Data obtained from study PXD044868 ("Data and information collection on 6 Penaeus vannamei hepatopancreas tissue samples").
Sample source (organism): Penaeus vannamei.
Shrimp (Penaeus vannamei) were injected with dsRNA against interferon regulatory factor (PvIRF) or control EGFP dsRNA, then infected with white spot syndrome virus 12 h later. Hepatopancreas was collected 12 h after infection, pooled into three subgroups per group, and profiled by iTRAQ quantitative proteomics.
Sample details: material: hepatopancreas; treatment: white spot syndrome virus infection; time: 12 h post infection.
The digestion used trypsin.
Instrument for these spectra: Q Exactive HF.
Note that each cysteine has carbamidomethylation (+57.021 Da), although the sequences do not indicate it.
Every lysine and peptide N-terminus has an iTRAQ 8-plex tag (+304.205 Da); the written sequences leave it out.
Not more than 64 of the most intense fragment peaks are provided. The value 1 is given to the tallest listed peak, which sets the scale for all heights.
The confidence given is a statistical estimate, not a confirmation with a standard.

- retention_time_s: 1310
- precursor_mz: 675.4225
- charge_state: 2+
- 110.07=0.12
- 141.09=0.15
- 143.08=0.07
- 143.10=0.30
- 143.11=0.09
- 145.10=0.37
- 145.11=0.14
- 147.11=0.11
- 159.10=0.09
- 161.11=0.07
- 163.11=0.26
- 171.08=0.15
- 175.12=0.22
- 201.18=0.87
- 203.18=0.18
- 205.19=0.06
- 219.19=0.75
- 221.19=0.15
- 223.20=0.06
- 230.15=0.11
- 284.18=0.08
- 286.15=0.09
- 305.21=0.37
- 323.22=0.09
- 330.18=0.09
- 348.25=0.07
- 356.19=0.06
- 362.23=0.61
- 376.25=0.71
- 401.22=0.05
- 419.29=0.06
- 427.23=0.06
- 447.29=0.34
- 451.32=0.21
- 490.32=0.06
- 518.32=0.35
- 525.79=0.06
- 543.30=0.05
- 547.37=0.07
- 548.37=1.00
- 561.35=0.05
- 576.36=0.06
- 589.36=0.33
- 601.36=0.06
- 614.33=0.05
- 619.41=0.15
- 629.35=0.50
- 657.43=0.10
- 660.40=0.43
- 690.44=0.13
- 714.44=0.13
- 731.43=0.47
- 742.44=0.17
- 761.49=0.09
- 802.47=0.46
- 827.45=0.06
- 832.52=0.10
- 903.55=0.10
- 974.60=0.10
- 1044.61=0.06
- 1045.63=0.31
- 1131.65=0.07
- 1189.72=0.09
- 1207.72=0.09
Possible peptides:
#1 AAAAAAAPK [99%]
Modified residues: only the fixed ones
Formula: C46[13C]14H104N16[15N]2O16
Calculated mass: 1348.8288 Da
Precursor mass error: +1.2 ppm
Explained intensity: 42%
Bond coverage: 8 of 8
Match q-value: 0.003
Source protein: 60S acidic ribosomal protein P0 (C7M84_022653, A0A3R7T0I1)
Organism: Penaeus vannamei
Neutral mass: 1348.830 Da
Order taken from the database: none
Fragment assignments: 451.32: y1 +K; 548.37: y2 +P; 619.41: y3 +A; 690.44: y4 +A; 832.52: y6 +AA; 903.55: y7 +A; 974.60: y8 +A; 376.25: b1 +A; 447.29: b2 +A; 518.32: b3 +A; 589.36: b4 +A; 660.40: b5 +A; 731.43: b6 +A; 802.47: b7 +A; 348.25: a1; 419.29: a2; 490.32: a3; 305.21: whole tag